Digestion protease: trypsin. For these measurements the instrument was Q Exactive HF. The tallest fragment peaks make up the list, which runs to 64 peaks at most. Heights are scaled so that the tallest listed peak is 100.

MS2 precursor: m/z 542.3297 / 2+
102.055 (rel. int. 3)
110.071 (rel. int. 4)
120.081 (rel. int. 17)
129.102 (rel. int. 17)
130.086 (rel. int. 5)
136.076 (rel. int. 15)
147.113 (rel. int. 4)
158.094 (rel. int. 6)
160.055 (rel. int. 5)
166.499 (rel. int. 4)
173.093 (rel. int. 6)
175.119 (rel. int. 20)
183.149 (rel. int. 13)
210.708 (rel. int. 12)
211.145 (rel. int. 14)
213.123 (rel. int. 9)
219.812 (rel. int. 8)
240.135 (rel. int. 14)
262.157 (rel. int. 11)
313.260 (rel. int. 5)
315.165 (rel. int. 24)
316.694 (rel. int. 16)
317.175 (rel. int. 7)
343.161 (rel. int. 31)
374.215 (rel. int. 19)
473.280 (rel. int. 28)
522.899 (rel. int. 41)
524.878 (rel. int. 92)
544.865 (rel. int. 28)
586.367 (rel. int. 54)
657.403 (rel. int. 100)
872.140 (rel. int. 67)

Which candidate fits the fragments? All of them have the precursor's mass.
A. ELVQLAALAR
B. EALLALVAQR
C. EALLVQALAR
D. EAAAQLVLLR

EALLALVAQR (B).

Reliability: high, 99%
Fragment matches: 102.055 a1 | 158.094 y1-NH3 | 173.093 a2 | 175.119 y1 | 374.215 y3 | 473.280 y4 | 586.367 y5 | 657.403 y6